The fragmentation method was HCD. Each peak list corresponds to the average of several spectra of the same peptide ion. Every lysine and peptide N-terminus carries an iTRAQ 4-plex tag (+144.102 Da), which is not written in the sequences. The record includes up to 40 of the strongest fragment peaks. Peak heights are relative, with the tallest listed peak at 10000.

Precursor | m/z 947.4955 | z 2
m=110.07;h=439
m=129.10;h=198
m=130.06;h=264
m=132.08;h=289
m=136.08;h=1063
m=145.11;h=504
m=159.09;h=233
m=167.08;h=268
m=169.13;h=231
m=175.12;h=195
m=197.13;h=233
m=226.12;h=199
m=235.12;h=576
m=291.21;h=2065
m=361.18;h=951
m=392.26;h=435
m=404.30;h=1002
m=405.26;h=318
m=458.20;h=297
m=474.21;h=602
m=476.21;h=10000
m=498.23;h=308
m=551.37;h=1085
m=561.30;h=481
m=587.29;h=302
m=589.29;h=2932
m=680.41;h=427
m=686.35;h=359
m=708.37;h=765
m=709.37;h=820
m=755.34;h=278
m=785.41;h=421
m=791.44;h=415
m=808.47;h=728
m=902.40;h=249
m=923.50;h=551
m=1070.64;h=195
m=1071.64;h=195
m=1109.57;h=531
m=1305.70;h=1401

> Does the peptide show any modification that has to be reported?
Negative.

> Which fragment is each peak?
intact tag (145.11) | immonium W (159.09) | int(PV-28) (169.13) | int(PV) (197.13) | y1 (291.21) | b2 (361.18) | y2 (404.30) | b3-18 (458.20) | b3 (476.21) | int(PVWD) (498.23) | y3 (551.37) | a4 (561.30) | b4 (589.29) | y4 (680.41) | b5 (686.35) | int(PVWDQE) (755.34) | b6 (785.41) | y5-17 (791.44) | y5 (808.47) | y6 (923.50) | y7 (1109.57) | y9 (1305.70)

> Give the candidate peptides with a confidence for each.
{"TDDIPVWDQEFLK": "99%"}